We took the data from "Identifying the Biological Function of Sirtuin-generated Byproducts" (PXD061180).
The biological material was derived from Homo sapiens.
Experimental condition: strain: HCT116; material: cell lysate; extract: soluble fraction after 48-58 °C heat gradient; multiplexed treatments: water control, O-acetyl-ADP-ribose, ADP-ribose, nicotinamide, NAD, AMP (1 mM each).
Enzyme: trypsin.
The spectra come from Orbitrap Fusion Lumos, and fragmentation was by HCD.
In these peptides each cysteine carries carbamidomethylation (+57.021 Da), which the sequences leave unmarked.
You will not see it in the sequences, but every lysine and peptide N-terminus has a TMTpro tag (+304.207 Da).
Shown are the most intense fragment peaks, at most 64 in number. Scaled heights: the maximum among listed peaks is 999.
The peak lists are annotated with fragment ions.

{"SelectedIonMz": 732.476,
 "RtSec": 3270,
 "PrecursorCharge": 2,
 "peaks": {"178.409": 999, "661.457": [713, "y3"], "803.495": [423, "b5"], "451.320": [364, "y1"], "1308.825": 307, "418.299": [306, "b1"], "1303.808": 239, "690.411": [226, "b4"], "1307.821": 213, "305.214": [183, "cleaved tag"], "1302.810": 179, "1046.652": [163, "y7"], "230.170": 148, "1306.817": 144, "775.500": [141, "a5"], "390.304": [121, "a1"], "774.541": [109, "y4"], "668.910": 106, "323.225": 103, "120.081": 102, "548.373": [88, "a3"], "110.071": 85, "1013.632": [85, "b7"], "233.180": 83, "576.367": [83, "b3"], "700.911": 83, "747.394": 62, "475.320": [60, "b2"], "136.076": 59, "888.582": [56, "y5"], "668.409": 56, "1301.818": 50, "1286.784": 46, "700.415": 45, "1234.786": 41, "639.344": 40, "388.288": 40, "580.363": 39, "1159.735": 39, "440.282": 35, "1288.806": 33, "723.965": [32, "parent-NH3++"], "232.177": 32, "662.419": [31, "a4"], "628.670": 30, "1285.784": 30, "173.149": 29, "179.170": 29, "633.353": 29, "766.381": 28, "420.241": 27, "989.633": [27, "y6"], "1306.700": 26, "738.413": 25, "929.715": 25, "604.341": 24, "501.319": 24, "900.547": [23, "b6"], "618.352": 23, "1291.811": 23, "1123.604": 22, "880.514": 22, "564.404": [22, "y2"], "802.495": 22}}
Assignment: IGTNLPLK
Posterior probability: 0.99
Also possible: none in contention
Modified residues: only the fixed ones
Explained intensity: 46%
Cleavages seen: 7 of 7
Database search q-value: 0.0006
Protein: Mitochondrial fission regulator 1-like (MTFR1L, Q9H019)
Protein's organism: Homo sapiens
Precursor neutral mass: 1462.937 Da
Residues whose order the peaks leave open: none